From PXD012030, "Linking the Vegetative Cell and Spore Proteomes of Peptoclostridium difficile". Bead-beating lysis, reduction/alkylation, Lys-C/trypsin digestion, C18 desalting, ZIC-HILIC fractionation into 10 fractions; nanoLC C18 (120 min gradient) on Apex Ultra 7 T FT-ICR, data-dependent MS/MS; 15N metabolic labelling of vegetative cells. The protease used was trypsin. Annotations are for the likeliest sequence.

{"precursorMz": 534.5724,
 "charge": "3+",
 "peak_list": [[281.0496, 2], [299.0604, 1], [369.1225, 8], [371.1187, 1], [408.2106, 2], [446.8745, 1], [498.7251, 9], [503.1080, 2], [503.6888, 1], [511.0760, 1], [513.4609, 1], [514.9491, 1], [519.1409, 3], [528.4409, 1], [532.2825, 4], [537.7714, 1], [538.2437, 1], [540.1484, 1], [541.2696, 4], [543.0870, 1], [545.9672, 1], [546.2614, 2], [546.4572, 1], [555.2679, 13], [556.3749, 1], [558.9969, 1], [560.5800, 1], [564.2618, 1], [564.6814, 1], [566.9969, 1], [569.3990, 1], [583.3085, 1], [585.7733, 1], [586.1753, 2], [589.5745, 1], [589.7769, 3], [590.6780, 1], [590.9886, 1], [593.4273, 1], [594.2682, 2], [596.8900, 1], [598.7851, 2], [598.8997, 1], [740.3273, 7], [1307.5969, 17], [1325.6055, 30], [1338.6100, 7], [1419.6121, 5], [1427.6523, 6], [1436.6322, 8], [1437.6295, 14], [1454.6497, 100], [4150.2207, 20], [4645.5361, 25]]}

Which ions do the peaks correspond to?
498.7251 -> b8²⁺, 546.2614 -> b9-H2O²⁺, 555.2679 -> b9²⁺, 589.7769 -> b10-H2O²⁺, 598.7851 -> b10²⁺, 740.3273 -> b6, 1307.5969 -> b11-H2O, 1325.6055 -> b11, 1436.6322 -> b12-H2O, 1437.6295 -> b12-NH3, 1454.6497 -> b12

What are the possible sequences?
{"HHAEQHQQISEEE": "99%"}

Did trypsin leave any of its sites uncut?
Zero missed sites.